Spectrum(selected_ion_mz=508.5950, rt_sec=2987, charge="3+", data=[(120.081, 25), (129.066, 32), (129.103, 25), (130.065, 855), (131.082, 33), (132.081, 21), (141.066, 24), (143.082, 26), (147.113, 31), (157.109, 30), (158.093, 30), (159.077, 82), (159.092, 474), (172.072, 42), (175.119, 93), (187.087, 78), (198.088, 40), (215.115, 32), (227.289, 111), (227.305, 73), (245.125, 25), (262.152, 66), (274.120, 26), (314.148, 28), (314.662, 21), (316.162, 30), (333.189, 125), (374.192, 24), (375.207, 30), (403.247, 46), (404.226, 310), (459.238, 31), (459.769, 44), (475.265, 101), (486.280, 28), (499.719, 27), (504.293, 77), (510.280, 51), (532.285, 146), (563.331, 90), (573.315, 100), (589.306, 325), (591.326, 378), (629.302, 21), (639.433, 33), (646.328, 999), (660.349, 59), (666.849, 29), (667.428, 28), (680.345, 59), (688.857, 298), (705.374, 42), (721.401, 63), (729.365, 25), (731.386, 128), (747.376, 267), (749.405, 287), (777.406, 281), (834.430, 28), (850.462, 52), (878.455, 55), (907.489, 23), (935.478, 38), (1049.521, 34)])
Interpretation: RVFTSWTGGGAAASR (99%)
Modifications: none; Molecular formula: C66H102N22O20; Protein's organism: Achromobacter lyticus; Order taken from the database: R1-F3
Assignments: b2-NH3++ = 120.08, int(GA) = 129.07, int(TG-CO) = 131.08, int(TG-H2O) = 141.07, int(AA) = 143.08, y1-H2O = 157.11, y1-NH3 = 158.09, int(TG) = 159.08, immonium W = 159.09, int(GGG) = 172.07, y1 = 175.12, y2-NH3 = 245.13, y2 = 262.15, int(SW) = 274.12, y8-H2O++ = 314.66, y3-NH3 = 316.16, y3 = 333.19, y9++ = 374.19, b3 = 403.25, y4 = 404.23, b8-H2O++ = 459.24, y5 = 475.27, b4-H2O = 486.28, b4 = 504.29, y6 = 532.29, a5 = 563.33, b5-H2O = 573.32, y7 = 589.31, b5 = 591.33, y8-NH3 = 629.30, y8 = 646.33, y9-H2O = 729.37, y9 = 747.38, b6 = 777.41, a7 = 850.46, b7 = 878.46, b8 = 935.48, b10 = 1049.52

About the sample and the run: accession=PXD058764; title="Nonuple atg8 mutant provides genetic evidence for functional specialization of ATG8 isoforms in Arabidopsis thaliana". Sampled organism(s): Arabidopsis thaliana. Sample details: strain: Col-0; material: seedlings, 7-day-old; extract: streptavidin pull-down of biotinylated proteins, on-bead trypsin digest. Cleavage enzyme: trypsin. Mass spectrometer: Orbitrap Exploris 480. Fragmentation method: HCD.